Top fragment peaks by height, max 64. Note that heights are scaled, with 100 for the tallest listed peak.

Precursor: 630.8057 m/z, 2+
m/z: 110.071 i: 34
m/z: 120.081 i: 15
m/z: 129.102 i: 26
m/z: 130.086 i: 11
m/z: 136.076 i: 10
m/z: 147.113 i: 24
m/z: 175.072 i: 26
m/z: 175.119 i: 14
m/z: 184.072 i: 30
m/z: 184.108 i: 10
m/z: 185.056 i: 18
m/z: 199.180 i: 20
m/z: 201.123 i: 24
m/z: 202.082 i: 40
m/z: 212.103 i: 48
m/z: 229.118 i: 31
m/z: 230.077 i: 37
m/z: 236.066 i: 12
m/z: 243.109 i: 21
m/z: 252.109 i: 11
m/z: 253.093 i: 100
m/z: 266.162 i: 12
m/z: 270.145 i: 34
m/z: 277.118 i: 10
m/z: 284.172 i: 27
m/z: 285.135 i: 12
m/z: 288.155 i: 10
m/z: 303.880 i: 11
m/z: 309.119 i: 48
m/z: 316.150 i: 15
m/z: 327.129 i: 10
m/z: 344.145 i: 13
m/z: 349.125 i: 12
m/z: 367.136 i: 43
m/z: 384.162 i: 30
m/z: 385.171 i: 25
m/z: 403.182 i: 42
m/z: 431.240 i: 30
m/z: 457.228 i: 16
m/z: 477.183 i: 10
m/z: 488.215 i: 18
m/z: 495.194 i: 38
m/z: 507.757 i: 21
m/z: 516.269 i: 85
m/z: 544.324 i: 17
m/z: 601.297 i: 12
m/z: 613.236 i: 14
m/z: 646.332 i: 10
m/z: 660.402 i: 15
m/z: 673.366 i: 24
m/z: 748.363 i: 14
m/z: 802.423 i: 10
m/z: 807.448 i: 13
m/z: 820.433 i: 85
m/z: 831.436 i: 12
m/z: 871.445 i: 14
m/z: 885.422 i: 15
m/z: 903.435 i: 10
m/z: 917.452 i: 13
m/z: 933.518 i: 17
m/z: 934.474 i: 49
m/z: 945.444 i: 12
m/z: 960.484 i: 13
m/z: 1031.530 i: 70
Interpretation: NDPNFEIFHK (confidence 0.99)
Formula: C58H81N15O17; Calculated monoisotopic mass: 1259.5935 Da; Mass error: +2.7 ppm; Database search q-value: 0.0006; Species: Homo sapiens; Precursor neutral mass: 1259.597 Da; Order taken from the database: N1-D2
Matched peaks:
m/z: 110.071 i: 34 label: imm. H
m/z: 120.081 i: 15 label: imm. F
m/z: 129.102 i: 26 label: y1-H2O+
m/z: 130.086 i: 11 label: y1-NH3+
m/z: 136.076 i: 10 label: unassigned
m/z: 147.113 i: 24 label: y1+
m/z: 175.072 i: 26 label: unassigned
m/z: 175.119 i: 14 label: unassigned
m/z: 184.072 i: 30 label: unassigned
m/z: 184.108 i: 10 label: int(PN-CO)
m/z: 185.056 i: 18 label: unassigned
m/z: 199.180 i: 20 label: unassigned
m/z: 201.123 i: 24 label: unassigned
m/z: 202.082 i: 40 label: a2+
m/z: 212.103 i: 48 label: int(PN)
m/z: 229.118 i: 31 label: unassigned
m/z: 230.077 i: 37 label: b2+
m/z: 236.066 i: 12 label: unassigned
m/z: 243.109 i: 21 label: unassigned
m/z: 252.109 i: 11 label: unassigned
m/z: 253.093 i: 100 label: unassigned
m/z: 266.162 i: 12 label: y2-H2O+
m/z: 270.145 i: 34 label: unassigned
m/z: 277.118 i: 10 label: int(FE)
m/z: 284.172 i: 27 label: y2+
m/z: 285.135 i: 12 label: int(FH)
m/z: 288.155 i: 10 label: unassigned
m/z: 303.880 i: 11 label: unassigned
m/z: 309.119 i: 48 label: b3-H2O+
m/z: 316.150 i: 15 label: unassigned
m/z: 327.129 i: 10 label: b3+
m/z: 344.145 i: 13 label: unassigned
m/z: 349.125 i: 12 label: unassigned
m/z: 367.136 i: 43 label: unassigned
m/z: 384.162 i: 30 label: unassigned
m/z: 385.171 i: 25 label: unassigned
m/z: 403.182 i: 42 label: unassigned
m/z: 431.240 i: 30 label: y3+
m/z: 457.228 i: 16 label: unassigned
m/z: 477.183 i: 10 label: unassigned
m/z: 488.215 i: 18 label: int(PNFE)
m/z: 495.194 i: 38 label: unassigned
m/z: 507.757 i: 21 label: y8-NH3++
m/z: 516.269 i: 85 label: y8++
m/z: 544.324 i: 17 label: y4+
m/z: 601.297 i: 12 label: int(PNFEI)
m/z: 613.236 i: 14 label: unassigned
m/z: 646.332 i: 10 label: unassigned
m/z: 660.402 i: 15 label: unassigned
m/z: 673.366 i: 24 label: y5+
m/z: 748.363 i: 14 label: int(PNFEIF)
m/z: 802.423 i: 10 label: y6-H2O+
m/z: 807.448 i: 13 label: unassigned
m/z: 820.433 i: 85 label: y6+
m/z: 831.436 i: 12 label: unassigned
m/z: 871.445 i: 14 label: unassigned
m/z: 885.422 i: 15 label: unassigned
m/z: 903.435 i: 10 label: unassigned
m/z: 917.452 i: 13 label: y7-NH3+
m/z: 933.518 i: 17 label: unassigned
m/z: 934.474 i: 49 label: y7+
m/z: 945.444 i: 12 label: unassigned
m/z: 960.484 i: 13 label: unassigned
m/z: 1031.530 i: 70 label: y8+

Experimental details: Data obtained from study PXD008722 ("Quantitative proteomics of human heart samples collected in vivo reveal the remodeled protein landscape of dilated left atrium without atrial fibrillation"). This sample is of Homo sapiens origin. Conditions of this sample: material: right atrium biopsy; clinical group: mitral valve regurgitation; fraction: 7. Cleavage enzyme: trypsin. Acquisition details: instrument Q Exactive, fragmentation HCD.